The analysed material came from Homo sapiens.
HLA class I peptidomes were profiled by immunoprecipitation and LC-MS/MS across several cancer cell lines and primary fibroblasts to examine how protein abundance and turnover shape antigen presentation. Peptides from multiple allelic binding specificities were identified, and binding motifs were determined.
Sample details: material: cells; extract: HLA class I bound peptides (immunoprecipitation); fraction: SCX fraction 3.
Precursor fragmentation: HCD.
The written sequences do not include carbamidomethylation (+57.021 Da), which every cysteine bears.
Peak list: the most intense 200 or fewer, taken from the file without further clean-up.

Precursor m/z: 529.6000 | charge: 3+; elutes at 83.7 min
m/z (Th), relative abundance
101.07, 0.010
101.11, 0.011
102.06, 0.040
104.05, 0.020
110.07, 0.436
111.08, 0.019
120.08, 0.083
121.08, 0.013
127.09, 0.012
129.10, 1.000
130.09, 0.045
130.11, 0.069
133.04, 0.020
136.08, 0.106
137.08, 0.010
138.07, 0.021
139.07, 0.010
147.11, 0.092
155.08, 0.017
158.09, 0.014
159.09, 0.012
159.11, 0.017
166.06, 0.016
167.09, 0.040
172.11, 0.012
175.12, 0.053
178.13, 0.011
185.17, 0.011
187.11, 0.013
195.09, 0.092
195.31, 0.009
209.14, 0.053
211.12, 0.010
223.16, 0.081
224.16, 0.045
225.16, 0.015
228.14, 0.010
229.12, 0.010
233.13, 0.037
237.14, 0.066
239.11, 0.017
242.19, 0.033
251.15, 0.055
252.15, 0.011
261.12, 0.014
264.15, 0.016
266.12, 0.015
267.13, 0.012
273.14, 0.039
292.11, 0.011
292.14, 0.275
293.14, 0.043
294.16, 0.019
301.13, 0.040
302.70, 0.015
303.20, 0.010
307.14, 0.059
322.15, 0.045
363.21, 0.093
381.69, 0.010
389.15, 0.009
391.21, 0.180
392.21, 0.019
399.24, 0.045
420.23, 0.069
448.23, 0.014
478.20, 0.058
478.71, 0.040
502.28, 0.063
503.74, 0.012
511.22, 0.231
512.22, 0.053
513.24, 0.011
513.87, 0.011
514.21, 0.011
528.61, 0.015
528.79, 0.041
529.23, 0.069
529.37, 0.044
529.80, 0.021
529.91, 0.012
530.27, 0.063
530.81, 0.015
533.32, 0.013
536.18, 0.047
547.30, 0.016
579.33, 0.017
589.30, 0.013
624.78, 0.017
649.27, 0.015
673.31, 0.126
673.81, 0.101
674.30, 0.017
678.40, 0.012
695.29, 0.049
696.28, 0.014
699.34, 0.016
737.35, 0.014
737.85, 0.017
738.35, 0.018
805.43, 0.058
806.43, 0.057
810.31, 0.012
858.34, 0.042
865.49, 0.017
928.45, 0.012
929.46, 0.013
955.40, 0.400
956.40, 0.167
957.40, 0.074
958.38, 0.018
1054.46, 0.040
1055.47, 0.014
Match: LKPGHVPYCDLCK (0.99)
Modifications: only the fixed ones | Theoretical neutral mass: 1585.7745 Da | Mass error: +2.3 ppm | Cleavages seen: 10 of 12 | Organism: Homo sapiens | Stretches of unproven order: G4-H5, C9-D10
Labelled peaks: 101.11 = immonium K | 110.07 = immonium H | 111.08 = immonium H isotope | 129.10 = y1-H2O+ | 130.09 = y1-NH3+ | 130.11 = y1-H2O+ isotope | 133.04 = immonium C(cam) | 136.08 = immonium Y | 137.08 = immonium Y isotope | 147.11 = y1+ | 242.19 = b2+ | 292.14 = int. PGH | 293.14 = int. PGH isotope | 294.16 = int. GHV | 307.14 = y2+ | 389.15 = int. CDL | 391.21 = int. PGHV | 392.21 = int. PGHV isotope | 420.23 = y3+ | 478.20 = y7++ | 478.71 = y7++ isotope | 533.32 = b5+ | 536.18 = int. PYCD | 624.78 = y10++ | 649.27 = int. PYCDL | 673.31 = y11++ | 673.81 = y11++ isotope | 695.29 = y5+ | 737.35 = y12++ | 737.85 = y12++ isotope | 738.35 = y12++ 2nd isotope | 858.34 = y6+ | 955.40 = y7+ | 956.40 = y7+ isotope | 957.40 = y7+ 2nd isotope | 1054.46 = y8+ | 1055.47 = y8+ isotope